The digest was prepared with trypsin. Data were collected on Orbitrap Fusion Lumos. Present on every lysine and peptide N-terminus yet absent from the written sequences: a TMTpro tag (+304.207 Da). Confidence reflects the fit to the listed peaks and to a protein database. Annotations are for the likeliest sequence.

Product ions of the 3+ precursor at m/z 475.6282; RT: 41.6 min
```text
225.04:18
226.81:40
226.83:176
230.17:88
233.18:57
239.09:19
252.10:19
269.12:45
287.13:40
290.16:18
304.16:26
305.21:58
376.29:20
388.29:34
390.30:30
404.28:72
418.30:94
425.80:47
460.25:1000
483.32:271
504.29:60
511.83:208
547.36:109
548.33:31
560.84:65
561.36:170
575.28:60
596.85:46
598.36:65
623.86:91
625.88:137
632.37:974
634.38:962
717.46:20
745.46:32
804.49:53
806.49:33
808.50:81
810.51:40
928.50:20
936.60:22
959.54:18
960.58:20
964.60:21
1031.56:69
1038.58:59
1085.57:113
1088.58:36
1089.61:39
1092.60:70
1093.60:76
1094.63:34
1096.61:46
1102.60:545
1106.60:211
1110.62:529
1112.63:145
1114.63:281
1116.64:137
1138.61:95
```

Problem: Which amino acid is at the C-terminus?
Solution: Arginine, symbol R.

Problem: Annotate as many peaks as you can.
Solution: 304.16 y(2) +ER, 460.25 y(4) +GV, 575.28 y(5) +D, 504.29 y(6)++ +K, 418.30 b(1) +I, 425.80 b(2)++ +K, 483.32 b(3)++ +D, 511.83 b(4)++ +G, 561.36 b(5)++ +V, 625.88 b(6)++ +E, 287.13 y(2)-NH3, 390.30 a(1), 305.21 whole tag

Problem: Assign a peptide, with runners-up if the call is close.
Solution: IKDGVER
Chance of being right: 99%